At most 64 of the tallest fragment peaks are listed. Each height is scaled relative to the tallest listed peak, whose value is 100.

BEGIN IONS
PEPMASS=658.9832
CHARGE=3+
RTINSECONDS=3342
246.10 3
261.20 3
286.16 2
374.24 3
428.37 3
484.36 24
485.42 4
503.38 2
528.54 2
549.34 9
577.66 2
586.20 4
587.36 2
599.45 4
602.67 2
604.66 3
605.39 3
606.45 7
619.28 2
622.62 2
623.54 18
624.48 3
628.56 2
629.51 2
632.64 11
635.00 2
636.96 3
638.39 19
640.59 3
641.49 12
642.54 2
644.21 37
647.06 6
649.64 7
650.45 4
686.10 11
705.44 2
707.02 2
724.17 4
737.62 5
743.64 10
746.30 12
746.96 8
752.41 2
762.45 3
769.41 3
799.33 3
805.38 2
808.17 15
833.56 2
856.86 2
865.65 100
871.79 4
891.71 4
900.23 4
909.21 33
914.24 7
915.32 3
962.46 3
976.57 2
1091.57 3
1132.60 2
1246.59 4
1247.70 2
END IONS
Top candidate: [+57.0215]-TSDEDAEWEKKDPLVR
P(correct): 0.80
Peak annotations:
865.65: y14 2+
909.21: y15 2+
484.36: y4
808.17: y13 2+
746.30: b12 2+
641.49: y10-H2O 2+
686.10: y11 2+
743.64: y12 2+
485.42: y4 isotope
599.45: y5
246.10: b2
605.39: b5
805.38: b7

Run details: The sample was obtained from Staphylococcus aureus subsp. aureus str. Newman. Conditions of this sample: strain: Newman; material: cells; medium: chemically defined medium without methionine; treatment: methionine addition after methionine deprivation; dose: 10 mM methionine; time: 240 min after methionine addition; method: Orbitrap Elite, label-free. Enzyme: trypsin. The data were collected using CID fragmentation. Low-resolution MS/MS; allow 0.5 m/z on fragment masses.